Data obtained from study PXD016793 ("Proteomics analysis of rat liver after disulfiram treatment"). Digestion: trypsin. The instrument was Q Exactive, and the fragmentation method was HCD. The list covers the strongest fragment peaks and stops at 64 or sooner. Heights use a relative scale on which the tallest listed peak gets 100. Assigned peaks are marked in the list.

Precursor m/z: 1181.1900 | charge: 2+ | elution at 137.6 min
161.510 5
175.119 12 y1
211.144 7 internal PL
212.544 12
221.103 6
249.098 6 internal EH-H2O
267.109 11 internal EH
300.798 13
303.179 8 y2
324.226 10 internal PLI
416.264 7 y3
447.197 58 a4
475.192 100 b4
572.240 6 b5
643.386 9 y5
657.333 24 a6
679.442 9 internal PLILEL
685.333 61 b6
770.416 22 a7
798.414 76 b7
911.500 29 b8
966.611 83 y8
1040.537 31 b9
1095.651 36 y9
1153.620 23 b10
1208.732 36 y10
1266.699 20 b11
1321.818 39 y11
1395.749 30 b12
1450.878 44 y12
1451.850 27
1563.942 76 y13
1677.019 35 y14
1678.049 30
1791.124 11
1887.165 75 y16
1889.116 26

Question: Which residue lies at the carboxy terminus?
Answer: It is arginine (R).

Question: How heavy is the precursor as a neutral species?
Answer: Multiplying (m/z − 1.00728) by 2 gives a neutral mass of 2360.365 Da.

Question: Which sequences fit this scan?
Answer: [Gln->pyro-Glu]-QPEHPLILELLEPLLNIIQR (strong)

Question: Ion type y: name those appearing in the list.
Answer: y1, y2, y3, y5, y8, y9, y10, y11, y12, y13, y14 and y16.

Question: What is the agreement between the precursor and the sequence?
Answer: Computed m/z 1181.1807, giving +7.9 ppm error.

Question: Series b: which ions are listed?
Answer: b4, b5, b6, b7, b8, b9, b10, b11 and b12.

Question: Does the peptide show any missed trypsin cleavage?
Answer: Zero.